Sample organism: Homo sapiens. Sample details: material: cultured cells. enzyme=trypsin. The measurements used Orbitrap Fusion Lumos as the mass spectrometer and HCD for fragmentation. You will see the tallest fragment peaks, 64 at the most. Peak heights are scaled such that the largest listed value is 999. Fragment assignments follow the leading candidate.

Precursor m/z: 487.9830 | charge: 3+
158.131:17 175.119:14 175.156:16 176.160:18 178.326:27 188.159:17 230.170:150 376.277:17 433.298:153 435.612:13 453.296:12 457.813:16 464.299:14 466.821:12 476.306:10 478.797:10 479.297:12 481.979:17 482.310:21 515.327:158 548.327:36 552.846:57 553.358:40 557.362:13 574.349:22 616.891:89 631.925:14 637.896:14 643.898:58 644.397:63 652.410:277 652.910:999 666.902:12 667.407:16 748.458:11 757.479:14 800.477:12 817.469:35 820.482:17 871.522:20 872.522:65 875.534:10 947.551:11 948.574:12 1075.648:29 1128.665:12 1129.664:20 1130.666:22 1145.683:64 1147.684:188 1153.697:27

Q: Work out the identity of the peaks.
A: 230.17 = tag ion; 376.28 = y1; 433.30 = y2; 453.30 = y4++; 457.81 = b4++; 481.98 = p-H2O+++; 482.31 = p-NH3+++; 515.33 = b5++; 548.33 = y3; 557.36 = b3; 631.93 = y5++

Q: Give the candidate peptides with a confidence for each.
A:
#1 AQK(tmt)K(tmt)DGK(tmt), probability 0.99

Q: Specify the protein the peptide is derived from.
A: Histone H2B type 3-B (H2BC26, Q8N257), residues 22 to 28 (other genes whose proteins hold it: 13).